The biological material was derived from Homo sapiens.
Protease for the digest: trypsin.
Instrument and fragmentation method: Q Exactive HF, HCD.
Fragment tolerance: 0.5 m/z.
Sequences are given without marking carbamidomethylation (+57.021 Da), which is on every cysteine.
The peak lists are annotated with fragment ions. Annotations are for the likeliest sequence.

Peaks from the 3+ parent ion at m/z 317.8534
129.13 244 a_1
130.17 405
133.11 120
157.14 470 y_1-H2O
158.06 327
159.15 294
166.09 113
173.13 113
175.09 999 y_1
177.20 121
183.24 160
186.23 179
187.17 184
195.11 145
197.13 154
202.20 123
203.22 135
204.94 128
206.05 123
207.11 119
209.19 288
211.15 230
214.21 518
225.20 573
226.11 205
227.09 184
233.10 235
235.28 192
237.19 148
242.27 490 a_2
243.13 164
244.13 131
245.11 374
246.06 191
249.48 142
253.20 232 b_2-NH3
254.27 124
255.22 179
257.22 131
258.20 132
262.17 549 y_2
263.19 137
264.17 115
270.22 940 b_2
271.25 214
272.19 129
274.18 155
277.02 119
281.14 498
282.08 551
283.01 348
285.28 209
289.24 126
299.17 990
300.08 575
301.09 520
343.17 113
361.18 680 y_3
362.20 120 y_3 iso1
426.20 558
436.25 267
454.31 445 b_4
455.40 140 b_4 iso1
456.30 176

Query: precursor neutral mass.
In daltons, 950.538, from (m/z − 1.00728) × 3.

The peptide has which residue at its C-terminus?
R (arginine).

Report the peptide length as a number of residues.
It has 8 residues.

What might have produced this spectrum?
RLPSHVSR, 0.99